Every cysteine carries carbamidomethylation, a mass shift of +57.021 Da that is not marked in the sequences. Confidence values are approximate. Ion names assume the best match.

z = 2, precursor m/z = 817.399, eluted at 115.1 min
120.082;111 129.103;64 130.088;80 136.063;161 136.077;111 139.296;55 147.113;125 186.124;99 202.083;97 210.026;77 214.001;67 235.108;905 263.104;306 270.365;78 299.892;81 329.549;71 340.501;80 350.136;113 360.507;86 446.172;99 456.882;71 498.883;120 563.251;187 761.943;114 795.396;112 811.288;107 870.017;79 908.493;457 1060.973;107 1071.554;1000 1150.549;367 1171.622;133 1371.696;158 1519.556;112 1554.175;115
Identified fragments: y1 +K 147.113, y6 795.396, y7 +L 908.493, y8 +Y 1071.554, y11 +SNV 1371.696, b2 +DF 263.104, b3 +S 350.136, b5 +NV 563.251, y1-H2O 129.103, y1-NH3 130.088, b4-H2O 446.172, a2 235.108, SN internal 202.083, imm(F) 120.082, imm(Y) 136.077
Ranking: {"DFSNVYLNENYKK": 0.99}
Modified residues: none
Chemical formula: C74H108N18O24
Intensity explained: 64%
Bonds covered: 6 of 12
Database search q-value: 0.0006
Protein: Glycosyltransferase family 8 protein (F7218_06430, A0A7K1P199)
Location: 225-237
Measured neutral mass: 1632.783 Da
Residues the ladder does not order: D1-F2, N4-V5, N8-K12

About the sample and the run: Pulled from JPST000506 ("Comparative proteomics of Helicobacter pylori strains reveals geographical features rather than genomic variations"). Experimental condition: organism: Helicobacter pylori. Digestion of the proteins employed trypsin.